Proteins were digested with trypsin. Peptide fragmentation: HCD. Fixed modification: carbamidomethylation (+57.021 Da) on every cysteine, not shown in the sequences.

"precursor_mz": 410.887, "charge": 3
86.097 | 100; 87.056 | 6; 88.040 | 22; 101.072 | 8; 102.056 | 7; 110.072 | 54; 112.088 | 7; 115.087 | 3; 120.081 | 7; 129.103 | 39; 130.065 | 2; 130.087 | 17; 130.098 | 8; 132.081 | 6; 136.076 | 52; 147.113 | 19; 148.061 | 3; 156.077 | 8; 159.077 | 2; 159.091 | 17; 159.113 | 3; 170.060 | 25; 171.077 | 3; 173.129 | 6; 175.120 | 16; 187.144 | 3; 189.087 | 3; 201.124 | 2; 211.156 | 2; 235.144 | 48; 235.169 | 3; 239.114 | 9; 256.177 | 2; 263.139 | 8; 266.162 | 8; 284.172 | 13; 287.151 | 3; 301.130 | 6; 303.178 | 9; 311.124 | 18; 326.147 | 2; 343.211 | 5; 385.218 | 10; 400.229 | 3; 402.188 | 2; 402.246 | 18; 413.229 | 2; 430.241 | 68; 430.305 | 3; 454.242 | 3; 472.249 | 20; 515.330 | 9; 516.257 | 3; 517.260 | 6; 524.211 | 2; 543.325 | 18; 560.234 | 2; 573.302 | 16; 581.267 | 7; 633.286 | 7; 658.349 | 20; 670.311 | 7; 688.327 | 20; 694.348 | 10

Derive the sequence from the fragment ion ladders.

The precursor is at m/z 410.887, its charge is 3+, and its neutral mass is 1229.639 Da.

With water plus a proton (19.018) as the starting point, the y ladder from the C-terminus reads:
y1 147.113: +128.095 = K
y2 284.172: +137.059 = H
y3 385.218: +101.046 = T
y4 472.249: +87.031 = S
y5 573.302: +101.053 = T
y6 688.327: +115.025 = D
From the last y ion to the intact peptide (MH+): 542.32 = residues not identified by this step

Reading the b ions from the N-terminus, with a proton (1.007) as the start:
b2 256.177: +255.170 = possibly R + V (order not shown)
b3 343.211: +87.034 = S
b4 430.241: +87.030 = S
b5 543.325: +113.084 = L/I
b6 658.349: +115.024 = D

These singly charged ions give only part of the sequence: [255.170]SSLDTSTHK. Read L as L or I.

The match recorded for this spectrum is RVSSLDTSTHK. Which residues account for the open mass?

- RV: calculated 255.170, observed 255.170
The whole peptide comes to 1229.636 Da, against 1229.639 measured.

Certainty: confident
Peak annotations: [(86.097, "L/I immonium"), (88.040, "D immonium"), (110.072, "H immonium"), (112.088, "R-NH3 immonium"), (120.081, "b2-NH3 2+"), (129.103, "y1-H2O"), (130.087, "y1-NH3"), (147.113, "y1"), (171.077, "internal-TS-H2O"), (173.129, "internal-SL-CO"), (189.087, "internal-TS"), (201.124, "internal-SL"), (239.114, "internal-TH"), (256.177, "b2"), (266.162, "y2-H2O"), (284.172, "y2"), (287.151, "y5 2+"), (326.147, "internal-STH"), (343.211, "b3"), (385.218, "y3"), (402.246, "a4"), (430.241, "b4"), (454.242, "y4-H2O"), (472.249, "y4"), (515.330, "a5"), (543.325, "b5"), (573.302, "y5"), (658.349, "b6"), (670.311, "y6-H2O"), (688.327, "y6")]